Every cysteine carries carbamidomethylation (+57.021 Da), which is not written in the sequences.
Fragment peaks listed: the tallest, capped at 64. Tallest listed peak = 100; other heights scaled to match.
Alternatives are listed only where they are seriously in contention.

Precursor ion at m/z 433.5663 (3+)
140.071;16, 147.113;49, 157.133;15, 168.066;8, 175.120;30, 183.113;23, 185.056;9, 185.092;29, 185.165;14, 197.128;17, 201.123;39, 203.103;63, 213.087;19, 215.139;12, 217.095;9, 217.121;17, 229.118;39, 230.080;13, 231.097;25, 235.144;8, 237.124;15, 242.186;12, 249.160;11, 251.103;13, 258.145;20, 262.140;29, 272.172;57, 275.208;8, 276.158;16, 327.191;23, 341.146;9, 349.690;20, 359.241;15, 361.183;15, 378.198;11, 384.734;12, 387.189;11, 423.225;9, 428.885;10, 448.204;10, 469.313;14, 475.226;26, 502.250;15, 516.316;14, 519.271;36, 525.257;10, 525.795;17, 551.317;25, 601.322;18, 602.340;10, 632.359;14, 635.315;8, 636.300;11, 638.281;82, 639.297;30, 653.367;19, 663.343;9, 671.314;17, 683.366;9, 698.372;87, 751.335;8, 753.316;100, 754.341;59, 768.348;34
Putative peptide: TEELKPPVEEK
Reliability: 0.99
Modifications: none
Calculated monoisotopic mass: 1297.6765 Da
Cleavages seen: 6 of 10
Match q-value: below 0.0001
Protein: Ras GTPase-activating protein-binding protein 2 (G3BP2, F6R199)
Position in protein: 206-216
Protein's organism: Bos taurus
Order taken from the database: T1-E2, E3-K5, P7-V8
Annotated peaks: y(1) at 147.113 | y(2) at 276.158 | y(3)++ at 203.103 | b(2) at 231.097 | b(5) at 601.322 | b(6) at 698.372 | b(6)++ at 349.690 | y(2)-H2O at 258.145 | y(3)-H2O at 387.189 | y(9)-H2O++ at 525.795 | b(2)-H2O at 213.087 | internal-PPVE at 423.225

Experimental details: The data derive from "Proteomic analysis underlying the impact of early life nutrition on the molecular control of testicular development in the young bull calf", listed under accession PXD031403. The sample was sourced from Bos taurus. Sample conditions: material: testes parenchyma. The peptides result from digestion with trypsin. Which instrument and fragmentation? Q Exactive and HCD.